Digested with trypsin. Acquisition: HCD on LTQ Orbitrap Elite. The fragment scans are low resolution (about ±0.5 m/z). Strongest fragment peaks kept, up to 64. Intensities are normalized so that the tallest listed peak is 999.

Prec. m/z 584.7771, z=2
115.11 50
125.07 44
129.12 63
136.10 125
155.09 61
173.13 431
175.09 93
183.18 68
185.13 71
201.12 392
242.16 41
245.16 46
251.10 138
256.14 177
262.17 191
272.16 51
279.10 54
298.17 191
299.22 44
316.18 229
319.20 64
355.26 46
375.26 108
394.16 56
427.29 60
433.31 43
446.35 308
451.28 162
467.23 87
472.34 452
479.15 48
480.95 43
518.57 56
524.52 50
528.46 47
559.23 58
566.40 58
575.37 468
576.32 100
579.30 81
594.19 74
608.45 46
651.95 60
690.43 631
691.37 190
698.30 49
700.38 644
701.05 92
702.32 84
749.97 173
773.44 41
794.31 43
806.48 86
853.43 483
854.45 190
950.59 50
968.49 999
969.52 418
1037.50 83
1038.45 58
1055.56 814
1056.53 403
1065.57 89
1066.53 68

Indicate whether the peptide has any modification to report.
No reportable modification.

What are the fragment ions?
175.09 [y1 +R]; 262.17 [y2 +S]; 375.26 [y3 +I]; 446.35 [y4 +A]; 575.37 [y5 +E]; 690.43 [y6 +D]; 853.43 [y7 +Y]; 427.29 [y7++]; 968.49 [y8 +D]; 1055.56 [y9 +S]; 528.46 [y9++]; 201.12 [b2 +LS]; 316.18 [b3 +D]; 479.15 [b4 +Y]; 594.19 [b5 +D]; 794.31 [b7 +EA]; 245.16 [y2-NH3]; 950.59 [y8-H2O]; 1037.50 [y9-H2O]; 183.18 [b2-H2O]; 298.17 [b3-H2O]; 173.13 [a2]; 451.28 [a4]; 136.10 [Imm-Y]; 576.32 [y5 iso1]; 691.37 [y6 iso1]; 854.45 [y7 iso1]; 969.52 [y8 iso1]; 1056.53 [y9 iso1]

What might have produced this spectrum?
- LSDYDEAISR (confidence 99%)

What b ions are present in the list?
b2, b3, b4, b5 and b7.